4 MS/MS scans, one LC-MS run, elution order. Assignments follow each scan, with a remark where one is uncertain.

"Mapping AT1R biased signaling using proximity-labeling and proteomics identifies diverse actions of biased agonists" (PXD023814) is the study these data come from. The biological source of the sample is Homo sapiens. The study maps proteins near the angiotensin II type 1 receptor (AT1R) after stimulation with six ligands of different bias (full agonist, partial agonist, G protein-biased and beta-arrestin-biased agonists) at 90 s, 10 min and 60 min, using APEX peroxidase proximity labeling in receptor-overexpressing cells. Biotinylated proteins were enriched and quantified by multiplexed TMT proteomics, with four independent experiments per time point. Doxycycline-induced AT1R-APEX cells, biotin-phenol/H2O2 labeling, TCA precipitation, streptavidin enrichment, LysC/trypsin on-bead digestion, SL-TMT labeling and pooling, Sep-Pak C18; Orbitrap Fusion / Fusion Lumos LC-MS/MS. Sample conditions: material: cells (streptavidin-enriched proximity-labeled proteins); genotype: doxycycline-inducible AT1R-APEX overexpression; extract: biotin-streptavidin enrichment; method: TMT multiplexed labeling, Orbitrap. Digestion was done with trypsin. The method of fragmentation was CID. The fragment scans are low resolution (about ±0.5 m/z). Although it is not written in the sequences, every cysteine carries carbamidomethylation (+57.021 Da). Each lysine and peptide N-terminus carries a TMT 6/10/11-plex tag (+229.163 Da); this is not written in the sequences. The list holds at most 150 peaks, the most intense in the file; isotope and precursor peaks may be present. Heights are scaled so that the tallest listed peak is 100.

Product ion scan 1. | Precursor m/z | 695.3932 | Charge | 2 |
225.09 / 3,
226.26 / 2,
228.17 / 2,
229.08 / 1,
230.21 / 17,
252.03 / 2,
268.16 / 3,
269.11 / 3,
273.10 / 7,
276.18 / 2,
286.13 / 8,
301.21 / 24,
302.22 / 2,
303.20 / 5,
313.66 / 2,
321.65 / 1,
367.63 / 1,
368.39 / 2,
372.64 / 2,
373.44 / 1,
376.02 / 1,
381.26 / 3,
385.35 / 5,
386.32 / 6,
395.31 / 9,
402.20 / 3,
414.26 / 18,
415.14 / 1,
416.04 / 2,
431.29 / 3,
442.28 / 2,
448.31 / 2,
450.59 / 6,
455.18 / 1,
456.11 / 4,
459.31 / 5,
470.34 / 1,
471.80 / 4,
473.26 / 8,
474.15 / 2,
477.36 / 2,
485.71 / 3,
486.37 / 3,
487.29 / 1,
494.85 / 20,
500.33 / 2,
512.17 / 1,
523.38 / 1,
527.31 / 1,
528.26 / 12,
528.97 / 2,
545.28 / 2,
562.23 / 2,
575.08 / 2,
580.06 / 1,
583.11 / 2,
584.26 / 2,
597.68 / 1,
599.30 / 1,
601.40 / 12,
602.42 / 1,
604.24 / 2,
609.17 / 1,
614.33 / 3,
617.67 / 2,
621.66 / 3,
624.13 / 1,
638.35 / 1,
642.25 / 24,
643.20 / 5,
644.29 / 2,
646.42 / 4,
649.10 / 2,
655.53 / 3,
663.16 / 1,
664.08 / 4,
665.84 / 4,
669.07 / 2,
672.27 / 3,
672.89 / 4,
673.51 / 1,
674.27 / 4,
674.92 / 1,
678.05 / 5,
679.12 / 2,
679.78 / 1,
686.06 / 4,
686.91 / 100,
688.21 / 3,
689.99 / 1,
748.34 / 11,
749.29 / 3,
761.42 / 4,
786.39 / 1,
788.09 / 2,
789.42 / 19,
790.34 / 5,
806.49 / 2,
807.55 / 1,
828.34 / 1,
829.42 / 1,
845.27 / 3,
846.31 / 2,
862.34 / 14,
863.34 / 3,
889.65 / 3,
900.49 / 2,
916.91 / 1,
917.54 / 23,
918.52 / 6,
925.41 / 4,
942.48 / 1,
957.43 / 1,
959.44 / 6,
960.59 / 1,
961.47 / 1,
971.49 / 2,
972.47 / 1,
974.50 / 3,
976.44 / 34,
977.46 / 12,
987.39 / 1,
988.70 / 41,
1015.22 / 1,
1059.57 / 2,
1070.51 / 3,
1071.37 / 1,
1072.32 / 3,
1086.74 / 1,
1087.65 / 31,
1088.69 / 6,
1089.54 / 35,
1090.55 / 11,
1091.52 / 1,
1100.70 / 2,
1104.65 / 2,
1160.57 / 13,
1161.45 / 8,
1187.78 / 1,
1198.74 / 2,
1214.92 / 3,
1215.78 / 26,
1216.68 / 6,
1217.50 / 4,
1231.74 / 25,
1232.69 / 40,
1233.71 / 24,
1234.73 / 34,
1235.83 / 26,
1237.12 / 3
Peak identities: [(303.20, "y2"), (402.20, "y3"), (473.26, "y4"), (601.40, "y5"), (748.34, "y6"), (862.34, "y7"), (976.44, "y8"), (1089.54, "y9"), (301.21, "b1"), (414.26, "b2"), (528.26, "b3"), (642.25, "b4"), (789.42, "b5"), (917.54, "b6"), (988.70, "b7"), (1087.65, "b8"), (1215.78, "b9"), (286.13, "y2-NH3"), (584.26, "y5-NH3"), (959.44, "y8-NH3"), (900.49, "b6-NH3"), (971.49, "b7-NH3"), (1070.51, "b8-NH3"), (1198.74, "b9-NH3"), (273.10, "a1"), (386.32, "a2"), (500.33, "a3"), (614.33, "a4"), (415.14, "b2 isotope"), (474.15, "y4 isotope"), (602.42, "y5 isotope"), (643.20, "b4 isotope"), (749.29, "y6 isotope"), (790.34, "b5 isotope"), (863.34, "y7 isotope"), (918.52, "b6 isotope"), (960.59, "y8-NH3 isotope"), (972.47, "b7-NH3 isotope"), (977.46, "y8 isotope"), (1071.37, "b8-NH3 isotope"), (1088.69, "b8 isotope"), (1090.55, "y9 isotope"), (1216.68, "b9 isotope")]
Sequence: ALNNFQAVQR, secure, 99%
PTMs: only the fixed ones
Protein match: Syntaxin-12 (STX12, Q86Y82)
Taxon: Homo sapiens
Order taken from the database: none

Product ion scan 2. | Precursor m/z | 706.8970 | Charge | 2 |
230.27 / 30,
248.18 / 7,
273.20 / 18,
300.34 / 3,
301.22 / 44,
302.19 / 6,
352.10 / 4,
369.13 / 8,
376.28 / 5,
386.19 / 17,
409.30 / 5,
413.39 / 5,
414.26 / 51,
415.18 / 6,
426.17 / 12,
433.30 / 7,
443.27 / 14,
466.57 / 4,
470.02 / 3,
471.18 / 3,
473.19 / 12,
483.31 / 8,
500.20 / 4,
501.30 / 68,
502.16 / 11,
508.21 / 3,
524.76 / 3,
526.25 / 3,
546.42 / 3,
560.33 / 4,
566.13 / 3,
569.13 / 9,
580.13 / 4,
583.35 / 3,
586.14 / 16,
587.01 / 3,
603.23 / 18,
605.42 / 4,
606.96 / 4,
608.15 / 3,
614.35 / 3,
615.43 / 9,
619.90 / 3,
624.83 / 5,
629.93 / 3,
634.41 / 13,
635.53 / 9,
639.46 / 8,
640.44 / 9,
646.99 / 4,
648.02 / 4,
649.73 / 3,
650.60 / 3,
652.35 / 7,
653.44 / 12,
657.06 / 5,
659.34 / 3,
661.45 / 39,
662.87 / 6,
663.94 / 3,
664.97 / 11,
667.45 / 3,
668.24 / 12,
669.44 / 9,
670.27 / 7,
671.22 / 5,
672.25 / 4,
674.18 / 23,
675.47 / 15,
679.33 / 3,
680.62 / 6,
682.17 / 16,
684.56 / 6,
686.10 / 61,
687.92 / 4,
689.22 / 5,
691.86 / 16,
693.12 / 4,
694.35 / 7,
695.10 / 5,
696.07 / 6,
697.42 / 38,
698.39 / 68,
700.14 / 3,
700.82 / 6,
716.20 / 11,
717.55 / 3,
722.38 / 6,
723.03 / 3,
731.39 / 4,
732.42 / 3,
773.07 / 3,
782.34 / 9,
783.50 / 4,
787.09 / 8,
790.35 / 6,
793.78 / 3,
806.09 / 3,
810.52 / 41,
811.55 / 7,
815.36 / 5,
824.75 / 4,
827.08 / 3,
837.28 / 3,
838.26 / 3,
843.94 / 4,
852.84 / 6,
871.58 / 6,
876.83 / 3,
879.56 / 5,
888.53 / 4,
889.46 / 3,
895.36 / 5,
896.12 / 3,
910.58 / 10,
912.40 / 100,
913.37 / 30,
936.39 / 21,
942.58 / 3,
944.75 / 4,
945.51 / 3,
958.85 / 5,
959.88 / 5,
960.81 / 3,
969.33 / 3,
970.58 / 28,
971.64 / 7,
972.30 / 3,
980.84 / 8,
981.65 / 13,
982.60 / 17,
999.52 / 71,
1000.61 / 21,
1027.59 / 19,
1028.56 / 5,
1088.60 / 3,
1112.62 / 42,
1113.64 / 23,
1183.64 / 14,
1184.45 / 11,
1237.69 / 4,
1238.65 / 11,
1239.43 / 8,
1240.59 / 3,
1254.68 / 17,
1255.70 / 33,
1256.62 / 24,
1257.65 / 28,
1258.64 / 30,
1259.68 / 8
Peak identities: [(386.19, "y3"), (443.27, "y4"), (603.23, "y5"), (716.20, "y6"), (815.36, "y7"), (912.40, "y8"), (999.52, "y9"), (1112.62, "y10"), (301.22, "b1"), (414.26, "b2"), (501.30, "b3"), (697.42, "b5"), (810.52, "b6"), (970.58, "b7"), (1027.59, "b8"), (1238.65, "b10"), (369.13, "y3-NH3"), (426.17, "y4-NH3"), (483.31, "b3-H2O"), (273.20, "a1"), (415.18, "b2 isotope"), (502.16, "b3 isotope"), (811.55, "b6 isotope"), (913.37, "y8 isotope"), (971.64, "b7 isotope"), (1000.61, "y9 isotope"), (1028.56, "b8 isotope"), (1113.64, "y10 isotope")]
Sequence: ALSPVICGPNR, secure, 99%
PTMs: only the fixed ones
Protein match: Neurogenic locus notch homolog protein 2 (NOTCH2, Q04721)
Taxon: Homo sapiens
Order taken from the database: P9-N10

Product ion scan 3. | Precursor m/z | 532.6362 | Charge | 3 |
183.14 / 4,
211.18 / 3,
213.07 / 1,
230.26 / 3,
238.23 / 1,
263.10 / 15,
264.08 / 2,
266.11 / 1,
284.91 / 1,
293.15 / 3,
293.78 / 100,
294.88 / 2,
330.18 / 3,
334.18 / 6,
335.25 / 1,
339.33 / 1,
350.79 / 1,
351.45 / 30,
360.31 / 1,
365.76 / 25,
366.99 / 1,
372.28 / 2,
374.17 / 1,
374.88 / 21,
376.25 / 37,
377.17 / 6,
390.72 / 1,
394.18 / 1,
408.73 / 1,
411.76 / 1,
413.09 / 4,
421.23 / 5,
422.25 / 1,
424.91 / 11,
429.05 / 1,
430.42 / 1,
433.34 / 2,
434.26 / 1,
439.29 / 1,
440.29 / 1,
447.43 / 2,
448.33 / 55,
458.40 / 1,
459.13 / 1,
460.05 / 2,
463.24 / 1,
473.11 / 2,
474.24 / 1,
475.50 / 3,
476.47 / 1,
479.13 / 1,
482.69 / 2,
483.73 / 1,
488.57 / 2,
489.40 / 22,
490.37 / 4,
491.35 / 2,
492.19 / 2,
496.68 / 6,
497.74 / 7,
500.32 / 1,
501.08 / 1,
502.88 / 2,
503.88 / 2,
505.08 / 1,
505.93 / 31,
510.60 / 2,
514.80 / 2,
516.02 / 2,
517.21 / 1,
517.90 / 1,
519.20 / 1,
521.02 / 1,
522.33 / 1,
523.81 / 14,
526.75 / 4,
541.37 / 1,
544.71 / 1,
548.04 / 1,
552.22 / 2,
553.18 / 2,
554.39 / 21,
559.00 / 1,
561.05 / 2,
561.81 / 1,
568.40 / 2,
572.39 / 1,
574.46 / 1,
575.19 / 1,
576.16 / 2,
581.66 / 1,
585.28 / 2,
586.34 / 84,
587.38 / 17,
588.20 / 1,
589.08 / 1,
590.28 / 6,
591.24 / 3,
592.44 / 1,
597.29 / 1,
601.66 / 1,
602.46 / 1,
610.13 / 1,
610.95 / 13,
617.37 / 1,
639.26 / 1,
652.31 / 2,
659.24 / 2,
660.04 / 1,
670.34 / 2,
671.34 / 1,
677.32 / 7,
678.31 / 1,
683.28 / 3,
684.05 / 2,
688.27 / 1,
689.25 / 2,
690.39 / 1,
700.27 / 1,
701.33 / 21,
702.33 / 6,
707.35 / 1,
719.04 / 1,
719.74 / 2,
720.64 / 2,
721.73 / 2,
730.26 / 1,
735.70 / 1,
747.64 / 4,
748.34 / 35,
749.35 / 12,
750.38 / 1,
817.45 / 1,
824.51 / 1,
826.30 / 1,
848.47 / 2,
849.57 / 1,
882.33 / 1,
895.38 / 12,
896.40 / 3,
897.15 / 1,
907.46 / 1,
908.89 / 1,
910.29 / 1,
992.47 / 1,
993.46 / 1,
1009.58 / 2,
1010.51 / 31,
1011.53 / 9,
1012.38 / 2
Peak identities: [(376.25, "y1"), (489.40, "y2"), (586.34, "y3"), (293.78, "y3++"), (701.33, "y4"), (351.45, "y4++"), (424.91, "y5++"), (503.88, "y7++"), (590.28, "b4"), (677.32, "b5"), (748.34, "b6"), (374.88, "b6++"), (895.38, "b7"), (448.33, "b7++"), (1010.51, "b8"), (505.93, "b8++"), (554.39, "b9++"), (610.95, "b10++"), (330.18, "b5-H2O++"), (365.76, "b6-H2O++"), (496.68, "b8-H2O++"), (377.17, "y1 isotope"), (490.37, "y2 isotope"), (587.38, "y3 isotope"), (591.24, "b4 isotope"), (678.31, "b5 isotope"), (702.33, "y4 isotope"), (749.35, "b6 isotope"), (896.40, "b7 isotope"), (1011.53, "b8 isotope")]
Sequence: AASMSAFDPLK, secure, 99%
PTMs: only the fixed ones
Protein match: Protein TFG (TFG, Q92734)
Taxon: Homo sapiens
Order taken from the database: A1-M4

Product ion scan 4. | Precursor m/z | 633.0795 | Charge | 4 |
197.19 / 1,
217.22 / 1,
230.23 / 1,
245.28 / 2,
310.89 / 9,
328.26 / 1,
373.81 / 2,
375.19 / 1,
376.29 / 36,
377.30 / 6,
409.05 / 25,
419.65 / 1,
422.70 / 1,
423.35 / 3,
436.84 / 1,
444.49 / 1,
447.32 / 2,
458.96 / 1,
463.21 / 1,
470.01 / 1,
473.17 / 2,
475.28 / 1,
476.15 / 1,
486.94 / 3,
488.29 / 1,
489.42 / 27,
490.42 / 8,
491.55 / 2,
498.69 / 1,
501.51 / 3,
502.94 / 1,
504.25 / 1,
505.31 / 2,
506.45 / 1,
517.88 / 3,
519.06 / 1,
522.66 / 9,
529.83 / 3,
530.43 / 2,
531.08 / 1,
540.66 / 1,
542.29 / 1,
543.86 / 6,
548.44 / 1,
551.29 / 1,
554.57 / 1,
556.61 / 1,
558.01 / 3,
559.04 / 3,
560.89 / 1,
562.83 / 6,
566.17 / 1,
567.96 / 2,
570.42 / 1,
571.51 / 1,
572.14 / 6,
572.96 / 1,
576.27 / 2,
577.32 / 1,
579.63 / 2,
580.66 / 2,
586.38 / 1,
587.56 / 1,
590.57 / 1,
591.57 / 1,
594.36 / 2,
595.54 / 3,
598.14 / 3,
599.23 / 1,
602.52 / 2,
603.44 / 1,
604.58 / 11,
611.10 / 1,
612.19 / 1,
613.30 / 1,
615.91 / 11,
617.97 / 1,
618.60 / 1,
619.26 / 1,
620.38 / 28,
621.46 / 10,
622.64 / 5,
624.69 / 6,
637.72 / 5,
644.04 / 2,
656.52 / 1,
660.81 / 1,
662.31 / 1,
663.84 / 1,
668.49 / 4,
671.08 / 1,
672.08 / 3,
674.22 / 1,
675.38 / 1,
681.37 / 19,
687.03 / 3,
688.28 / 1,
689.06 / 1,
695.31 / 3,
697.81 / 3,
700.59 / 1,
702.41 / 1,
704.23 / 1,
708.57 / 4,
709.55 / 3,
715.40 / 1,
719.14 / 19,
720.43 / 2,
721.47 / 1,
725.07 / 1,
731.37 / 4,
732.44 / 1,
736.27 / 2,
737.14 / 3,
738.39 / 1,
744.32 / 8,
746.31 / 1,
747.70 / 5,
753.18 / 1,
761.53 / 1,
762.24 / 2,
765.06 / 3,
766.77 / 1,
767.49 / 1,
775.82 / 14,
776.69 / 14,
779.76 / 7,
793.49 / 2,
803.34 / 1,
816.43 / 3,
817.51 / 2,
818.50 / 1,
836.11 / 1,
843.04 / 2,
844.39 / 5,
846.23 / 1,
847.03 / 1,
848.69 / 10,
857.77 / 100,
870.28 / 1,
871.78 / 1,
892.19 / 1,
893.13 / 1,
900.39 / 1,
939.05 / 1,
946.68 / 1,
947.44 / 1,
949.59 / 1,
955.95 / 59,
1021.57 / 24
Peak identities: no ion series assigned
Sequence: not identified